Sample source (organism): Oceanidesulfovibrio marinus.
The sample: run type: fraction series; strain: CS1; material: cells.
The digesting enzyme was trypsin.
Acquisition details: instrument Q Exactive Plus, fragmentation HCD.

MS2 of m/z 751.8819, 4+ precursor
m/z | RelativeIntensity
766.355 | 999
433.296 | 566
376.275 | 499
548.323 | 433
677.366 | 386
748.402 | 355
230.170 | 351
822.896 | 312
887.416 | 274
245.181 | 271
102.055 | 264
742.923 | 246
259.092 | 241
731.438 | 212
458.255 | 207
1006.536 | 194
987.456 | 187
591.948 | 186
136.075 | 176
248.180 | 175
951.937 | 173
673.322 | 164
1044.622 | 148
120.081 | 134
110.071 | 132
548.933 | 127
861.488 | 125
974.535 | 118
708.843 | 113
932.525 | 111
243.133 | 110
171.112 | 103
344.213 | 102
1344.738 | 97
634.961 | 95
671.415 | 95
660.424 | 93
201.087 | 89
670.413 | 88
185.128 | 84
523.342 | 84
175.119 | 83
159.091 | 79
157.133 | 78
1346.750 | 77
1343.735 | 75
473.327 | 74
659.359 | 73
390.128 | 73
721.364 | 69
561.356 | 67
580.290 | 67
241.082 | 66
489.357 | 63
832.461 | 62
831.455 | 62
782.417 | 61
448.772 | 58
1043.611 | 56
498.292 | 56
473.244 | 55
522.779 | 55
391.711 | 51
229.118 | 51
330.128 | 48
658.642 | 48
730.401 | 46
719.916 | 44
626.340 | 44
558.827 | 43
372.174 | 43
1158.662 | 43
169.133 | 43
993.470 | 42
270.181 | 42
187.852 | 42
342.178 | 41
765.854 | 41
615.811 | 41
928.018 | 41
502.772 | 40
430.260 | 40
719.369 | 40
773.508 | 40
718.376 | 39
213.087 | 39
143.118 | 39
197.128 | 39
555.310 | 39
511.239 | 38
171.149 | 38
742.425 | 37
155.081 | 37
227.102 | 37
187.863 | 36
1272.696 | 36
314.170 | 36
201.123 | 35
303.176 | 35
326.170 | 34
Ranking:
1. [TMT6plex]-GVC[Carbamidomethyl]HVYVDADADLEEAVAIAEN[Deamidated]GK[TMT6plex] | 99%
Mods: a TMT 6/10/11-plex tag on the N-terminus, carbamidomethylation on C3, deamidation on N22 and a TMT 6/10/11-plex tag on K24 | Error: +2.8 ppm | From protein: Gamma-glutamyl phosphate reductase (proA, A0ABX6NCR7) | Position in protein: 231-254 | Protein's organism: Oceanidesulfovibrio marinus | Observed mass: 3003.498 Da | Stretches of unproven order: G1-H4
Matched peaks: imm E at 102.055 | imm H at 110.071 | imm Y at 136.075 | int AV-CO at 143.118 | int AI-CO at 157.133 | int AV at 171.112 | int AI at 185.128 | int EA at 201.087 | int DL-CO at 201.123 | int DL at 229.118 | tag ion at 230.170 | int EE-H2O at 241.082 | int LE at 243.133 | int EE at 259.092 | int IAE at 314.170 | int EEA at 330.128 | b4++ at 342.178 | int LEE at 372.174 | y1 at 376.275 | b5++ at 391.711 | y2 at 433.296 | y7-NH3++ at 458.255 | b6++ at 473.244 | b7++ at 522.779 | y3 at 548.323 | b8++ at 580.290 | b9++ at 615.811 | y4-H2O at 659.359 | b10++ at 673.322 | y4 at 677.366 | b11++ at 708.843 | y5 at 748.402 | b12++ at 766.355 | b5 at 782.417 | b13++ at 822.896 | y6 at 861.488 | b14++ at 887.416 | y7 at 932.525 | b15++ at 951.937 | b16++ at 987.456